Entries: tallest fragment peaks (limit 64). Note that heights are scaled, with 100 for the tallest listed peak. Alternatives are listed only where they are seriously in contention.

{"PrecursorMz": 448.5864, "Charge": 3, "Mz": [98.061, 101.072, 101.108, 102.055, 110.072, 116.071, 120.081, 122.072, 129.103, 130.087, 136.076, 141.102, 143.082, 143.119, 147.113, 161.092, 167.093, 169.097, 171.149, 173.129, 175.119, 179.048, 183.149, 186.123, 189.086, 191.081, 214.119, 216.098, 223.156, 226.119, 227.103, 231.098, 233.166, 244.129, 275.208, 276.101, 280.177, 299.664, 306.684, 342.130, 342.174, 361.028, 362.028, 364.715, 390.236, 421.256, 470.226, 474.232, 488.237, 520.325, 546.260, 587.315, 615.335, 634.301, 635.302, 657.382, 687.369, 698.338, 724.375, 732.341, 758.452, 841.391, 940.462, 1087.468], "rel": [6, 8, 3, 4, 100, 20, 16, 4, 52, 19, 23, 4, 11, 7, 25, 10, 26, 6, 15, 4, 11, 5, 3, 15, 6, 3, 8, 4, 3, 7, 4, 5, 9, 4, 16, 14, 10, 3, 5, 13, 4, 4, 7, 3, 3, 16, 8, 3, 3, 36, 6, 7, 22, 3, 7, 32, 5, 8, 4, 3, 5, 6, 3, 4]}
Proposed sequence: [+57.0215]-HLLVHAPEDKK, probability 70%
Observed mass: 1342.737 Da
Labelled peaks: 101.108 = K immonium; 102.055 = E immonium; 110.072 = H immonium; 129.103 = y1-H2O; 130.087 = y1-NH3; 141.102 = internal-AP-CO; 147.113 = y1; 167.093 = a1; 169.097 = internal-AP; 227.103 = internal-PE; 244.129 = internal-DK; 275.208 = y2; 280.177 = a2; 299.664 = y5-H2O++; 342.130 = internal-PED; 364.715 = b6++; 390.236 = y3; 421.256 = b3; 470.226 = internal-PEDK; 520.325 = b4; 657.382 = b5; 687.369 = y6

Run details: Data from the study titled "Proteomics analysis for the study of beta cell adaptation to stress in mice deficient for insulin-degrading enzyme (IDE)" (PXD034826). The material is from Mus musculus. Sample details: strain: NOD; material: pancreatic islets. Proteins were cut into peptides with trypsin. Run on timsTOF. Fragment m/z values are singly charged equivalents where a charge could be assigned, and as recorded otherwise.